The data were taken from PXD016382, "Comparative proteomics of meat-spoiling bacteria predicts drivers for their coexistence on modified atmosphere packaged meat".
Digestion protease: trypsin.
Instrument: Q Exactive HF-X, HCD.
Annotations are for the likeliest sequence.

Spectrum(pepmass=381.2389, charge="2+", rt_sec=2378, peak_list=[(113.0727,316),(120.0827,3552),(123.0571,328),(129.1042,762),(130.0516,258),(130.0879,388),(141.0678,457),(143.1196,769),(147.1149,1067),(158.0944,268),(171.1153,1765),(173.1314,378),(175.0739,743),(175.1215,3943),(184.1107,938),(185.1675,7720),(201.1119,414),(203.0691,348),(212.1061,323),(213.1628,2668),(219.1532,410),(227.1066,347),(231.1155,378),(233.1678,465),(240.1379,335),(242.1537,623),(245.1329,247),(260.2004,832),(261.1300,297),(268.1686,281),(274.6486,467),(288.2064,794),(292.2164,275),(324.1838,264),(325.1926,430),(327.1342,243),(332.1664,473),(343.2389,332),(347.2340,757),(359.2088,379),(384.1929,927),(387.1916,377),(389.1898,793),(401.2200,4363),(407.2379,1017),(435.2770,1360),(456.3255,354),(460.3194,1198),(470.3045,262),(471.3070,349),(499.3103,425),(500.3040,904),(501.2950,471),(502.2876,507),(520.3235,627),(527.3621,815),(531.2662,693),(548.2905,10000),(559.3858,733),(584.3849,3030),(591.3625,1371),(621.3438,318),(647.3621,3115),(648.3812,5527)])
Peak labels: 147.1149 (y1 +K), 260.2004 (y2 +I), 407.2379 (y3 +M(ox)), 520.3235 (y4 +I), 591.3625 (y5 +A), 648.3812 (y6 +G), 171.1153 (b2 +LG), 242.1537 (b3 +A), 129.1042 (y1-H2O), 130.0879 (y1-NH3), 343.2389 (y3-CH4SO), 456.3255 (y4-CH4SO), 527.3621 (y5-CH4SO), 584.3849 (y6-CH4SO), 143.1196 (a2)
Peptide: LGAIM(ox)IK
ID confidence: firm
Modifications: oxidation on M5
Formula: C34H64N8O9S
Theoretical neutral mass: 760.4517 Da
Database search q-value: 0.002
Source protein: Dihydroorotate dehydrogenase (pyrD, A0A1D2LED0)
Taxon: Brochothrix thermosphacta
Measured neutral mass: 760.463 Da
Residues whose order the peaks leave open: none